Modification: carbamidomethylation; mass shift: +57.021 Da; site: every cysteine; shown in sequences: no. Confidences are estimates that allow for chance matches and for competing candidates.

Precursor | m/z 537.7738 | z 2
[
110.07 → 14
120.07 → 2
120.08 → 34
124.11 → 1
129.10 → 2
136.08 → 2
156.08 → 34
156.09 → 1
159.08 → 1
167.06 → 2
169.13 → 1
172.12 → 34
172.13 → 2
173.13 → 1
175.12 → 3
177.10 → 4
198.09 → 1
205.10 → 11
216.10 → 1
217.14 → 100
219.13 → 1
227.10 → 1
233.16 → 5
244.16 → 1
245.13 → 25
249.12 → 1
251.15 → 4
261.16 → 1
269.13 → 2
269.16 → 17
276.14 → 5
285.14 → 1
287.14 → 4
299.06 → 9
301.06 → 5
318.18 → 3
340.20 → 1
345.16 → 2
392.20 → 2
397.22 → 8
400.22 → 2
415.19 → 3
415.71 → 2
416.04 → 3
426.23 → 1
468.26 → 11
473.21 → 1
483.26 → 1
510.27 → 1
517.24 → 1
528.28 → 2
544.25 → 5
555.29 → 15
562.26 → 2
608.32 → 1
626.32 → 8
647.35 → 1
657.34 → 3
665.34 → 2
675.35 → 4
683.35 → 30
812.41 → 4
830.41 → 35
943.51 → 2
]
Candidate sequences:
1. MLFGASAGALH	99%
Elemental formula: C48H75N13O13S; Mass error: +0.2 ppm; Explained intensity: 78%; Backbone bonds with an ion: 10 of 10; Species: Homo sapiens; Residues whose order the peaks leave open: none
Peaks accounted for:
- 156.08: y1 +H
- 269.16: y2 +L
- 340.20: y3 +A
- 397.22: y4 +G
- 468.26: y5 +A
- 555.29: y6 +S
- 626.32: y7 +A
- 683.35: y8 +G
- 830.41: y9 +F
- 415.71: y9++
- 943.51: y10 +L
- 245.13: b2 +ML
- 392.20: b3 +F
- 251.15: y2-H2O
- 608.32: y7-H2O
- 665.34: y8-H2O
- 812.41: y9-H2O
- 217.14: a2
- 159.08: internal AS
- 177.10: internal FG-CO
- 198.09: internal GAS-H2O
- 205.10: internal FG
- 216.10: internal GAS
- 233.16: internal LF-CO
- 261.16: internal LF
- 276.14: internal FGA
- 287.14: internal GASA
- 318.18: internal LFG
- 110.07: immonium H
- 120.08: immonium F

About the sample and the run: The analysed material came from Homo sapiens. How were the ions fragmented? By HCD.